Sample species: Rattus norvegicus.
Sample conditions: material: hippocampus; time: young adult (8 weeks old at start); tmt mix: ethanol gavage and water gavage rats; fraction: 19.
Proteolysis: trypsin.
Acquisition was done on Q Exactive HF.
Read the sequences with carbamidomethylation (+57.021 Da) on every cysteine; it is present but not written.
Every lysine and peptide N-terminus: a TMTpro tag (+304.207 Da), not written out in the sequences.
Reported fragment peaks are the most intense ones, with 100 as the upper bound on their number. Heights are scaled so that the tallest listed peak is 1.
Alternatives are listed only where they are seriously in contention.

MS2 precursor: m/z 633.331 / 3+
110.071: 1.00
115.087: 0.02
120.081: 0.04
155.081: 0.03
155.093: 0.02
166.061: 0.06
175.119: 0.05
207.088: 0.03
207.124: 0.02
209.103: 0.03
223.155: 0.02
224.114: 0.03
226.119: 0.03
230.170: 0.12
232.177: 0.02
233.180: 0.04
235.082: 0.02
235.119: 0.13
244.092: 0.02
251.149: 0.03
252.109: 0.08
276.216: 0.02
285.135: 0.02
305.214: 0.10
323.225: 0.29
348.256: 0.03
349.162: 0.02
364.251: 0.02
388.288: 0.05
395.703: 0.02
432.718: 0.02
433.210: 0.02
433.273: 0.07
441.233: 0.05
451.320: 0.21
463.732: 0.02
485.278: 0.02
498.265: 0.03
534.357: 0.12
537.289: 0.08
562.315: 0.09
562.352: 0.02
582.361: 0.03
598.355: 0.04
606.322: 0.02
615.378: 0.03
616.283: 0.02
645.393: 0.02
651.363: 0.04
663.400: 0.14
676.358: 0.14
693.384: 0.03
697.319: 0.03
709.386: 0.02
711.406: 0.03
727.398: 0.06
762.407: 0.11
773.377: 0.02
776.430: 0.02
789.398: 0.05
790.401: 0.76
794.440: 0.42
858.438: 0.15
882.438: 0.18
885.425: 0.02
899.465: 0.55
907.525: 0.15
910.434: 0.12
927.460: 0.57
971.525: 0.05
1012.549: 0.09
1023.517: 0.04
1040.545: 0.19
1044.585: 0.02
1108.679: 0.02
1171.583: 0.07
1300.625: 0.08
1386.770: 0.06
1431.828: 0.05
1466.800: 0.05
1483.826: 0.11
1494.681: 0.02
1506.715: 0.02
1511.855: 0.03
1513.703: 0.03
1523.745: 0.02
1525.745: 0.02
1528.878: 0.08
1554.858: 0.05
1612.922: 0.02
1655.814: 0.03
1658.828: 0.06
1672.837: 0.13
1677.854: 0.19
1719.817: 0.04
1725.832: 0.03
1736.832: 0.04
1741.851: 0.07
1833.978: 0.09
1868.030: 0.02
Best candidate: QENNHLMEM[Oxidation]K
Confidence: high, 99%
Chemical formula: C67[13C]14H134N18[15N]4O25S2; Calculated monoisotopic mass: 1896.9683 Da; Intensity explained: 63%; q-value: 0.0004; Measured neutral mass: 1896.971 Da
Peak annotations: 451.320 [y1]; 598.355 [y2]; 727.398 [y3]; 858.438 [y4]; 971.525 [y5]; 433.273 [b1]; 562.315 [b2]; 676.358 [b3]; 790.401 [b4]; 927.460 [b5]; 1040.545 [b6]; 1171.583 [b7]; 1300.625 [b8]; 534.357 [y2-CH4SO]; 663.400 [y3-CH4SO]; 709.386 [y3-H2O]; 794.440 [y4-CH4SO]; 907.525 [y5-CH4SO]; 1044.585 [y6-CH4SO]; 773.377 [b4-NH3]; 910.434 [b5-NH3]; 1023.517 [b6-NH3]; 762.407 [a4]; 899.465 [a5]; 1012.549 [a6]; 223.155 [HL-CO internal]; 224.114 [NH-CO internal]; 244.092 [EN internal]; 251.149 [HL internal]; 252.109 [NH internal]; 110.071 [Imm-H]; 305.214 [whole tag]